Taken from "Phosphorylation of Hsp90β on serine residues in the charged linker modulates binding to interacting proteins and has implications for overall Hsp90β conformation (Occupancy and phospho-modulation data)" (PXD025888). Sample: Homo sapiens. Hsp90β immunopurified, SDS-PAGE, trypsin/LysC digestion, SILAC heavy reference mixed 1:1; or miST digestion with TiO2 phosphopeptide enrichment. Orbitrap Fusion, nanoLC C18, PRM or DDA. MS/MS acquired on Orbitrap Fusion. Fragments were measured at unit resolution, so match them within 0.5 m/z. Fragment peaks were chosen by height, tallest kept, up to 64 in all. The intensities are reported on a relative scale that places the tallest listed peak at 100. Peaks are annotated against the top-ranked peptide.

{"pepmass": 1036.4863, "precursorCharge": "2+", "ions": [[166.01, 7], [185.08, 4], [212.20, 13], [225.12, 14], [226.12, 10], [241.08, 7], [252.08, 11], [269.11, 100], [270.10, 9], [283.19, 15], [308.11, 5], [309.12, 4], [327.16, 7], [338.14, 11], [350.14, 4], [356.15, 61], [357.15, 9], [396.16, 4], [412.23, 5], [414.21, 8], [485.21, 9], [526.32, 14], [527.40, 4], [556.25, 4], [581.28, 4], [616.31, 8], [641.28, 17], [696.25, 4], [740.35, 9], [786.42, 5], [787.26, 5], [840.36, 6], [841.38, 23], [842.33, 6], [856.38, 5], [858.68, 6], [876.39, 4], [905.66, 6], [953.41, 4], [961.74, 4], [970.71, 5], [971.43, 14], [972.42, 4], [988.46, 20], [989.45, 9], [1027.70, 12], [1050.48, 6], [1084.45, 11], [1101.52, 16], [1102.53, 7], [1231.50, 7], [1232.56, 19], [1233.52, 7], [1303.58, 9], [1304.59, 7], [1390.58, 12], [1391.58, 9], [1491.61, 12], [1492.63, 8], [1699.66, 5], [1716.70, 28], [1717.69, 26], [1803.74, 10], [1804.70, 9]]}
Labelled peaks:
| m/z | ion |
|---|---|
| 212.20 | y2 +GK(+8.01) |
| 283.19 | y3 +A |
| 412.23 | y4 +E |
| 526.32 | y5 +N |
| 641.28 | y6 +D |
| 740.35 | y7 +V |
| 841.38 | y8 +T |
| 988.46 | y9 +F |
| 1101.52 | y10 +L |
| 1232.56 | y11 +M |
| 1303.58 | y12 +A |
| 1390.58 | y13 +S |
| 1491.61 | y14 +T |
| 1716.70 | y16 +PQ |
| 1803.74 | y17 +S |
| 269.11 | b2 +MH |
| 356.15 | b3 +S |
| 581.28 | b5 +PQ |
| 840.36 | b8 +TSA |
| 971.43 | b9 +M |
| 1084.45 | b10 +L |
| 1231.50 | b11 +F |
| 616.31 | b11++ |
| 252.08 | b2-NH3 |
| 338.14 | b3-H2O |
| 953.41 | b9-H2O |
| 241.08 | a2 |
| 1027.70 | prec-H2O++ |
| 357.15 | b3 13C |
| 527.40 | y5 13C |
| 842.33 | y8 13C |
| 972.42 | b9 13C |
| 989.45 | y9 13C |
| 1102.53 | y10 13C |
| 1233.52 | y11 13C |
| 1391.58 | y13 13C |
| 1492.63 | y14 13C |
| 1717.69 | y16 13C |
| 1804.70 | y17 13C |
Peptide: MHSPQTSAMLFTVDNEAGK(+8.01)
Match probability: 99%
Chemical formula: C81[13C]6H138N22[15N]2O30S2
Monoisotopic mass: 2070.9594 Da
Backbone bonds with an ion: 15 of 18
From protein: Alanine--tRNA ligase, cytoplasmic (AARS1, P49588)
Position in protein: 880-898
Species: Homo sapiens
Stretches of unproven order: M1-H2, P4-Q5, G18-K19